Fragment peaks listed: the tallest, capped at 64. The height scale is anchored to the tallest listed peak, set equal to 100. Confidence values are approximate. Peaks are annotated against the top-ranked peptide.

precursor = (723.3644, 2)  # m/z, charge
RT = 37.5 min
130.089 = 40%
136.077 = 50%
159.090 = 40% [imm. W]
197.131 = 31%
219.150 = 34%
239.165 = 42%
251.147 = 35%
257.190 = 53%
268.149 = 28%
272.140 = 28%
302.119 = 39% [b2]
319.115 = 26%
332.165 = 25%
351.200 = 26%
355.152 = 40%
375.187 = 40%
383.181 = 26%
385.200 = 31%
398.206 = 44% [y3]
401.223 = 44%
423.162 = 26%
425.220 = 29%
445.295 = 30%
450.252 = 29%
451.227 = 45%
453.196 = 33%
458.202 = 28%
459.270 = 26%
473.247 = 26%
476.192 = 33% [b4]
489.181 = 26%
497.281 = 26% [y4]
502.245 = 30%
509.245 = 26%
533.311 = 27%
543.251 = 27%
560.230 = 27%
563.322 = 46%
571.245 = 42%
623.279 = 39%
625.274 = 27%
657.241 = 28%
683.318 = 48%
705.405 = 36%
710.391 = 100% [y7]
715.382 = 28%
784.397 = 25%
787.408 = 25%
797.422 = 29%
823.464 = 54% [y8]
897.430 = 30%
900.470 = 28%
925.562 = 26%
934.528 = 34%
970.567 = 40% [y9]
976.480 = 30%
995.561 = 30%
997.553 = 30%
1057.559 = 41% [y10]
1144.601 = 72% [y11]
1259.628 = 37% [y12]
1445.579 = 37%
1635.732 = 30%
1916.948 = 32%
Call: WDSSFLGGVVHLE
Posterior probability: 0.99
Modifications: none
Mass error: +10.8 ppm
Protein: Tumor necrosis factor ligand superfamily member 14 (TNFSF14, O43557)
Residues: 198-210
Species: Homo sapiens
Residues the ladder does not order: G7-V9, H11-E13

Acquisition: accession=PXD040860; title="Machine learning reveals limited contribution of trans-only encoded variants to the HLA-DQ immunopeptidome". Taxonomy: Homo sapiens. Conditions of this sample: run type: fraction series; strain: IHW09090; material: HLA-homozygous B lymphoblastoid cells; medium: RPMI with 15% fetal bovine serum and sodium pyruvate; extract: HLA-DQ-bound peptides (SPVL3 antibody affinity eluate); fraction: RP-HPLC fraction 25. The peptides were measured without protease digestion. Instrument used: TripleTOF 5600.